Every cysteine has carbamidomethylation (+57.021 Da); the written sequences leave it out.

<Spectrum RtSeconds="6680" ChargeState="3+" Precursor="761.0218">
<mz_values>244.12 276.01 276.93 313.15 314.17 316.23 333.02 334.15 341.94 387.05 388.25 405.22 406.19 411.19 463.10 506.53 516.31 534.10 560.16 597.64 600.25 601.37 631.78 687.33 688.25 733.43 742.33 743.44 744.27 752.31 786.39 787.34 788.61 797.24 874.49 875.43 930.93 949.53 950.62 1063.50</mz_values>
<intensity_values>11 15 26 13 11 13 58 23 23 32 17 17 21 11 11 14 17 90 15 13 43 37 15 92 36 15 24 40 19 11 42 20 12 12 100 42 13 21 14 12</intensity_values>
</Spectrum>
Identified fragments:
  786.39 y6
  276.01 b3 +AGF
  405.22 b4 +E
  930.93 b17++
  387.05 b4-H2O
  516.31 y4-H2O or b5-H2O
  534.10 b5 or y4
  874.49 y15++ or b16++
  787.34 y6 isotope
Call: AGFEEPMLQNFGSSHDIM[+15.9949]VR
Estimated confidence: toss-up
Alternatives: AGFEEPM[+15.9949]LQNFGSSHDIMVR (toss-up)
The peaks do not settle the modification site.
Protein: Protein translocase subunit SecF (secF, P0AG95); Position in protein: 78-97

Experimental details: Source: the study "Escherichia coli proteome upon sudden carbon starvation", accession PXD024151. The origin of the sample is Escherichia coli. Sample details: material: cells. The digestion used trypsin. Acquired on LTQ Orbitrap Elite with CID. Fragment m/z values are accurate only to about 0.5.